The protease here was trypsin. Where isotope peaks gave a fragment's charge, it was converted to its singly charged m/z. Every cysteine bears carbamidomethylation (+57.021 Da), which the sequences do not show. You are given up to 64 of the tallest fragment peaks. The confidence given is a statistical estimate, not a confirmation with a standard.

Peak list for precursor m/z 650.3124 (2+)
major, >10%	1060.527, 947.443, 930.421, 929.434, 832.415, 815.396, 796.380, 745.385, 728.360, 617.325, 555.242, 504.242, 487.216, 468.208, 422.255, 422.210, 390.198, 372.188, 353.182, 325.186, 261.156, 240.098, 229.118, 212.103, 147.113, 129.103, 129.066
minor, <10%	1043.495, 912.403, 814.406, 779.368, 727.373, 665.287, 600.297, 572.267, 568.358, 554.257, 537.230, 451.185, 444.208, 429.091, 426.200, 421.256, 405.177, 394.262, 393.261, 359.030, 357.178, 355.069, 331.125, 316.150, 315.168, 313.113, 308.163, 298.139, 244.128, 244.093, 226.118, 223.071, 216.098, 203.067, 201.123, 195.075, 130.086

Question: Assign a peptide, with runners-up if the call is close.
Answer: (-17.03)-QQLDSQLNENK
Est. probability: 99%

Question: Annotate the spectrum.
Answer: 240.098 = b2, 947.443 = y8, 832.415 = y7, 504.242 = y4, 617.325 = y5, 353.182 = b3, 468.208 = b4, 261.156 = y2, 930.421 = y8-17, 555.242 = b5, 1060.527 = y9, 745.385 = y6, 728.360 = y6-17, 325.186 = a3, 372.188 = y3-18, 212.103 = a2, 129.103 = y1-18, 390.198 = y3, 229.118 = int LD, 487.216 = y4-17, 796.380 = b7, 815.396 = y7-17, 929.434 = y8-18, 147.113 = y1, 316.150 = int LDS, 444.208 = int QLDS, 600.297 = y5-17, 216.098 = int SQ, 244.128 = y2-17, 537.230 = b5-18, 451.185 = b4-17, 203.067 = int DS, 313.113 = int DSQ-18, 244.093 = int NE, 665.287 = b6-18, 201.123 = int LD-28, 331.125 = int DSQ, 298.139 = int LDS-18, 357.178 = int QLD, 1043.495 = y9-17, 223.071 = b2-17, 814.406 = y7-18, 727.373 = y6-18, 130.086 = y1-17

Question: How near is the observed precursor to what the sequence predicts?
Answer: Against the calculated m/z of 650.3124, the error is 0.0 ppm.